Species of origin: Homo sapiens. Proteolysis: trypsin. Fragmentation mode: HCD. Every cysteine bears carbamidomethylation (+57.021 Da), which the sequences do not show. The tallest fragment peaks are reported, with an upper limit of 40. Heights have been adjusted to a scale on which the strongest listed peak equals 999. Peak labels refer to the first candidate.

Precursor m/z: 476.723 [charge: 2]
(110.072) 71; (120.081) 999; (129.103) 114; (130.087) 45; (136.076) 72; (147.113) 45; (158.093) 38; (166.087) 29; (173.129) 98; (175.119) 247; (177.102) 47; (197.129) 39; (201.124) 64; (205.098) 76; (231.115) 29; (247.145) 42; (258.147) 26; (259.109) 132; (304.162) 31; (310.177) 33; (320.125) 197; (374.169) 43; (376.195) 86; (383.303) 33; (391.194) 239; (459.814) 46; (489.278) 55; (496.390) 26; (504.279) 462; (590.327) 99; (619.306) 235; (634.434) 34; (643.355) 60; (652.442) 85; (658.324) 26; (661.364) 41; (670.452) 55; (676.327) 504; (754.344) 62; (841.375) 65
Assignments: 175.119 = y1 | 304.162 = y2 | 391.194 = y3 | 504.279 = y4 | 619.306 = y5 | 676.327 = y6 | 158.093 = y1-NH3 | 374.169 = y3-NH3 | 259.109 = b2-H2O | 173.129 = int(IS-CO) | 177.102 = int(FG-CO) | 201.124 = int(IS) | 205.098 = int(FG) | 320.125 = int(FGD) | 120.081 = immonium F
Rank 1: [Acetyl]-SFGDISER
Confidence in the match: secure
PTMs: acetylation on the N-terminus; Molecular formula: C40H61N11O16; Explained intensity: 72%; Backbone bonds with an ion: 6 of 7; Measured neutral mass: 951.431 Da; Order not shown by the fragments: S1-F2